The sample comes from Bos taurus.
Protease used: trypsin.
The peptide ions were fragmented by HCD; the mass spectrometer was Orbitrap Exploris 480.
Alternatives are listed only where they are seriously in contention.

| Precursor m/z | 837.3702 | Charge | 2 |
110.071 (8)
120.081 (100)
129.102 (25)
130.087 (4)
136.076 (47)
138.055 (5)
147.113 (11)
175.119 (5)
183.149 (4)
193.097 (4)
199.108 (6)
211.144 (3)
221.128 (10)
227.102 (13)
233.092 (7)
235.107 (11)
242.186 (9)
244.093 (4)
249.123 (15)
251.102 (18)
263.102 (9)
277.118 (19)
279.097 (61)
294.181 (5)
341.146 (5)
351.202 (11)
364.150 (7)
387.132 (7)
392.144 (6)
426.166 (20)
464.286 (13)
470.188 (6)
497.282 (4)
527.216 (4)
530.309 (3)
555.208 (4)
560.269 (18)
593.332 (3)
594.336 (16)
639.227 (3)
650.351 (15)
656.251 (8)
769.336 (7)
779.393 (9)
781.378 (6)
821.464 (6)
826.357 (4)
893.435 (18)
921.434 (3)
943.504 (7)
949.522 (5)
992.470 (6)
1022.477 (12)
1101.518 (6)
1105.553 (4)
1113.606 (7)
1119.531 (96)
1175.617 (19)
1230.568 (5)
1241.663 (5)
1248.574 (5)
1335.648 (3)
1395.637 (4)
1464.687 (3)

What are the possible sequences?
YDFEPENEGELGFK
Conf.: 99%
Next best: none in contention

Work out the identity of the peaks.
y1 +K	147.113
y2 +F	294.181
y3 +G	351.202
y4 +L	464.286
y5 +E	593.332
y6 +G	650.351
y7 +E	779.393
y8 +N	893.435
y9 +E	1022.477
y10 +P	1119.531
y10++	560.269
y11 +E	1248.574
y12 +F	1395.637
b2 +YD	279.097
b3 +F	426.166
b4 +E	555.208
y1-H2O	129.102
y1-NH3	130.087
y10-H2O	1101.518
y11-H2O	1230.568
a2	251.102
a4	527.216
internal-EP-CO	199.108
internal-EP	227.102
internal-DF-CO	235.107
internal-EN	244.093
internal-FE-CO	249.123
internal-DF	263.102
internal-FE	277.118
internal-PEN	341.146
internal-DFE	392.144
internal-EPEN	470.188
internal-PENEGE	656.251
imm(F)	120.081
imm(Y)	136.076